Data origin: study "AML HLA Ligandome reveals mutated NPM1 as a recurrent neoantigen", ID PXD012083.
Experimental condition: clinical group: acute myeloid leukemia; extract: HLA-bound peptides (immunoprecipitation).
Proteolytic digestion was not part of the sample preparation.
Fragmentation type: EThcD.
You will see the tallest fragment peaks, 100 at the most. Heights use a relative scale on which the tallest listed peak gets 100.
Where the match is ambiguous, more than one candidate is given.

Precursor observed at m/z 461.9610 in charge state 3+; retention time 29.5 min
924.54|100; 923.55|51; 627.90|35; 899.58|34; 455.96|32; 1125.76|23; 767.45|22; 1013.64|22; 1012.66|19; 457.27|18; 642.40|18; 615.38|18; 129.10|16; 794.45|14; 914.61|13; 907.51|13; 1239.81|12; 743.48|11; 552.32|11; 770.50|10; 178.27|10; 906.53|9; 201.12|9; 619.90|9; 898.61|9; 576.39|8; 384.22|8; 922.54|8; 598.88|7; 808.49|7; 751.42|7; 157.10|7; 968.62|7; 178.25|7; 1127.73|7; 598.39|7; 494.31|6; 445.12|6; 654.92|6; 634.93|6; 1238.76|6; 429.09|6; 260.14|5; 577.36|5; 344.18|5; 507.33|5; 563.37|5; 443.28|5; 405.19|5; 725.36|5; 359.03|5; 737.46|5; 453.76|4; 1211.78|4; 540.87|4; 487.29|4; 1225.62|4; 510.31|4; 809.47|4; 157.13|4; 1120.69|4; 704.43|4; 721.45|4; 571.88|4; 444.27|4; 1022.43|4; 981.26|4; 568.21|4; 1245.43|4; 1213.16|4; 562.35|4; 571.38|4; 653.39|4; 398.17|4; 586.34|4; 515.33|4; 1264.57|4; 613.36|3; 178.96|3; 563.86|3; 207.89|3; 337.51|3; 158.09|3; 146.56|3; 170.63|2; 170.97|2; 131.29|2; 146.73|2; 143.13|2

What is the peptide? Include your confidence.
ELINKKRIIEK [secure, 99%]

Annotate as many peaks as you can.
y7 (914.61); y9²⁺ +IN (571.38); z2 +EK (260.14); z5 +RII (642.40); z6 +K (770.50); z7 +K (898.61); z10²⁺ +LIN (619.90); c4 (487.29); c5 +K (615.38); c6 +K (743.48); c7 +R (899.58); c8 +I (1012.66); c9 +I (1125.76); c9²⁺ (563.37); c10²⁺ +E (627.90); y1-H2O (129.10); z8+H (1013.64); prec-H2O³⁺ (455.96); y9²⁺+i (571.88)

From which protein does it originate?
DNA replication licensing factor MCM6 (MCM6, Q14566), residues 765 to 775.